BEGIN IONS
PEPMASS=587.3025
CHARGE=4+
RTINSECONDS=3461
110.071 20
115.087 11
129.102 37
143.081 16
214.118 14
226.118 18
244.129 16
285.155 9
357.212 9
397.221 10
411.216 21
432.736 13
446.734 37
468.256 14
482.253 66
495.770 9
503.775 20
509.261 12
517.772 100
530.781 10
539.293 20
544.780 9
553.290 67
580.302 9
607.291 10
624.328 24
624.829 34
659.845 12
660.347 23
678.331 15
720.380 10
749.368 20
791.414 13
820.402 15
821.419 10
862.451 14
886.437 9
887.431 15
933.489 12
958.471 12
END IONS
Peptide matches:
#1 DKLAQQHAAAAAAAAAAT[-18.0106]NQQGSAK	unlikely, 20%
#2 DKLAQQHAAAAAAAAAATNQQGS[-18.0106]AK	unlikely, 15%
Too few site-determining ions to place the modification firmly.
Marked peaks (first sequence):
ion	m/z
b10 2+	517.772
b11 2+	553.290
b9 2+	482.253
y1-H2O	129.102
b8 2+	446.734
b13 2+ M+1	624.829
b13 2+	624.328
b7 2+	411.216
immonium H	110.071
b2-H2O	226.118
internal AA	143.081
b2	244.129
y20-NH3 2+	887.431
internal AAA	214.118
b14 2+	659.845
b10-NH3 2+	509.261
internal AA-CO	115.087
b7	821.419
b11-NH3 2+	544.780
b3	357.212
internal AAAA	285.155
y9	886.437

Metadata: Origin (species): Mus musculus. Experimental condition: strain: Flp-In T-REx 293; material: cells; genotype: TBLR1 knockout; treatment: bait: wild-type TBLR1-mCherry. Digestion: trypsin. Fragmentation was carried out by HCD.